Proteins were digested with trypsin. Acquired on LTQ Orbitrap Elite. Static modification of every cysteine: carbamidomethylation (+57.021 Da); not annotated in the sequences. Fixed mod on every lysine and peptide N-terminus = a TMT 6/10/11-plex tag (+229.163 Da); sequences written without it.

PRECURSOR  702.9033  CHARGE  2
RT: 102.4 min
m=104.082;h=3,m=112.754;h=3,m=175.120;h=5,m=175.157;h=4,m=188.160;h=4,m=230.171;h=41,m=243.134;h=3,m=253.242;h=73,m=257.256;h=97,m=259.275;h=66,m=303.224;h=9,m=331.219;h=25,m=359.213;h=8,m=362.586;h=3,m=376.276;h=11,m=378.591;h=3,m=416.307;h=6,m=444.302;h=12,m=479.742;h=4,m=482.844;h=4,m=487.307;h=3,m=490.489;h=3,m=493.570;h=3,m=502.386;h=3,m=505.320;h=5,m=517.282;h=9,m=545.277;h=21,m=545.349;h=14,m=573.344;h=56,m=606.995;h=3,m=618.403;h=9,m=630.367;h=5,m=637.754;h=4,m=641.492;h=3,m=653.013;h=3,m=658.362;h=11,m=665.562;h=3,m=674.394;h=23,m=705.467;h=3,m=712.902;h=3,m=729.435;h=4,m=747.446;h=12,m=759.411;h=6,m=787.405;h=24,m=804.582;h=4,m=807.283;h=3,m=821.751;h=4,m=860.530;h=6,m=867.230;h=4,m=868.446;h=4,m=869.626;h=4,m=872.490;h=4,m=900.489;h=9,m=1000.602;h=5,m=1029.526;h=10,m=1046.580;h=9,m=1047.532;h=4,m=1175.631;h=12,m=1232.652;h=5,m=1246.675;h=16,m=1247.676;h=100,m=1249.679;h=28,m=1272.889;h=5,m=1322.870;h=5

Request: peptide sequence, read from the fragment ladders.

For precursor m/z 702.9033 and charge 2+: neutral mass 1403.792 Da.

y-ion ladder, read starting at the C-terminus, from H2O plus a proton (19.018):
y1 376.276: +357.258 = K(+229.16)
y2 505.320: +129.044 = E
y3 618.403: +113.083 = L/I
y4 747.446: +129.043 = E
y5 860.530: +113.084 = L/I
Beyond the last y ion, up to the whole peptide (MH+): 544.27 = a gap that could be E + W, after taking off the terminal +229.16

b series, N-terminal end first, starting from the mass of a proton (1.007):
b1 359.213: +358.206 = E with the terminal +229.16
b? 545.277: +186.064 = a gap that could be W, or A + D, or E + G
b? 658.362: +113.085 = L/I
b? 787.405: +129.043 = E
b? 900.489: +113.084 = L/I
b? 1029.526: +129.037 = E
Interval from the last b ion to the full peptide (MH+ less H2O): 357.26 = K(+229.16)

Partial sequence: E[186.064 Da]LELEK. Leu and Ile weigh the same, so both are written L.

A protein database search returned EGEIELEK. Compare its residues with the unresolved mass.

- GE: calculated 186.064, observed 186.064
Its calculated mass is 1403.791 Da, and the precursor gives 1403.792.

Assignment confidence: 0.98
What each peak is: 230.171: cleaved tag, 331.219: a1, 787.405: b5, 545.277: b3, 747.446: y4, 376.276: y1, 658.362: b4, 1029.526: b7, 900.489: b6, 618.403: y3, 517.282: a3, 359.213: b1, 759.411: a5, 860.530: y5, 505.320: y2, 630.367: a4, 872.490: a6, 729.435: y4-H2O, 487.307: y2-H2O